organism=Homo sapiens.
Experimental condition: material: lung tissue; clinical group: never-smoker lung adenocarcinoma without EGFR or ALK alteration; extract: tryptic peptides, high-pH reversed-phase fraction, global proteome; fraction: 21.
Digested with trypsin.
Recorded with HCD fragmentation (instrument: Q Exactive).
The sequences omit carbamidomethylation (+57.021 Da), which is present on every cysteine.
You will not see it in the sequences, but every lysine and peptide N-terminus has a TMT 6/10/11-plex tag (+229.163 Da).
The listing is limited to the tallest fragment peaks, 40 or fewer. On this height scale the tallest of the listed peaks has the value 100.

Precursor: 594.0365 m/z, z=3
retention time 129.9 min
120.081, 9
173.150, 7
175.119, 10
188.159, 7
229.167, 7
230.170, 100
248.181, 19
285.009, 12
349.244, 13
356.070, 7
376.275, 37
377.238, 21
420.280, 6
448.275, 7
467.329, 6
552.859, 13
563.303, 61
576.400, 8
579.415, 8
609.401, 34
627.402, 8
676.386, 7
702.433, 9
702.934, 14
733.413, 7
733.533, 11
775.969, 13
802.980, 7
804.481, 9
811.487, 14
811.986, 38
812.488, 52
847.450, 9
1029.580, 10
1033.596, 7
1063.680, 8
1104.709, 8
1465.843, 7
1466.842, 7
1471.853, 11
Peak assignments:
m/z 120.081: Imm-F
m/z 230.170: cleaved tag
m/z 349.244: a1
m/z 376.275: y1
m/z 377.238: b1
m/z 420.280: a2
m/z 448.275: b2
m/z 467.329: y4++
m/z 552.859: y6++
m/z 563.303: b3
m/z 609.401: y7++
m/z 676.386: b4
m/z 702.433: y9++
m/z 702.934: y9++ iso1
m/z 733.413: b5
m/z 733.533: y2
m/z 847.450: b6
m/z 1104.709: y6
Leading candidate: FADIGNTVKK (99%)
Precursor mass error: +0.8 ppm | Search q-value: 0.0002 | Protein's organism: Homo sapiens | Measured neutral mass: 1779.088 Da | Residues the ladder does not order: T7-V8